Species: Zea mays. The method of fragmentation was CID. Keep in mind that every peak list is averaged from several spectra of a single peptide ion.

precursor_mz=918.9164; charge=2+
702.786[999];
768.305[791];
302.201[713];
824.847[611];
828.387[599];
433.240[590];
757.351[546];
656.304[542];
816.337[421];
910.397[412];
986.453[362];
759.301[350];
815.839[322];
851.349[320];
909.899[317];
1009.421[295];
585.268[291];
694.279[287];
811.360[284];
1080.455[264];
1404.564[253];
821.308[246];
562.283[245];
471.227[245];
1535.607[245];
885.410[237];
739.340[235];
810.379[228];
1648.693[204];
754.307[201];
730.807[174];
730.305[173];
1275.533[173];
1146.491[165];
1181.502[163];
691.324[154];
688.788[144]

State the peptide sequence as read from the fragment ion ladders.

The 2+ precursor ion, m/z 918.9164, has neutral mass 1835.818 Da.

In the y series, reading runs from the C-terminus and begins at water plus a proton (19.018):
y 302.201: +283.183 = a gap, not read here
y 433.240: +131.039 = M
y 562.283: +129.043 = E
y 691.324: +129.041 = E
y 851.349: +160.025 = possibly C + G
y 1009.421: +158.072 = possibly A + S, or G + T
y 1080.455: +71.034 = A
y 1181.502: +101.047 = T
MH+ exceeds the last y ion by 655.32, corresponding to a gap, not read here

b series read N-terminus first; origin at a proton (1.007):
b 471.227: +470.220 = a gap, not read here
b 585.268: +114.041 = N
b 656.304: +71.036 = A
b 757.351: +101.047 = T
b 828.387: +71.036 = A
b 885.410: +57.023 = G
b 986.453: +101.043 = T
b 1146.491: +160.038 = possibly C + G
b 1275.533: +129.042 = E
b 1404.564: +129.031 = E
b 1535.607: +131.043 = M
b 1648.693: +113.086 = L/I
Subtracting water and the last b ion from MH+: 170.12 = possibly A + V, or G + L/I

So far the sequence reads [470.220]NATAGT[160.038]EEML[170.12], with masses in place of the unread parts. L stands for leucine or isoleucine, which have the same mass.

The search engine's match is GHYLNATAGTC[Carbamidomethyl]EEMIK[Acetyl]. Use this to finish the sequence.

Gap 470.220 -> GHYL (470.228)
Gap 160.038 -> C[Carbamidomethyl] (160.031)
Gap 170.12 -> K[Acetyl] (170.106)
Total: 1835.818 Da calculated, 1835.818 Da from the precursor.

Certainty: almost certain, 99%
Interpreted peaks: 302.201 = y2, 433.240 = y3, 562.283 = y4, 691.324 = y5, 851.349 = y6, 1009.421 = y8, 1080.455 = y9, 1181.502 = y10, 471.227 = b4, 585.268 = b5, 656.304 = b6, 757.351 = b7, 828.387 = b8, 885.410 = b9, 986.453 = b10, 1146.491 = b11, 1275.533 = b12, 1404.564 = b13, 702.786 = b13 2+, 1535.607 = b14, 768.305 = b14 2+, 1648.693 = b15, 824.847 = b15 2+, 739.340 = b7-H2O, 810.379 = b8-H2O, 811.360 = b8-NH3, 694.279 = b13-NH3 2+, 759.301 = b14-H2O 2+, 815.839 = b15-H2O 2+, 816.337 = b15-NH3 2+, 909.899 = precursor-H2O 2+, 910.397 = precursor-NH3 2+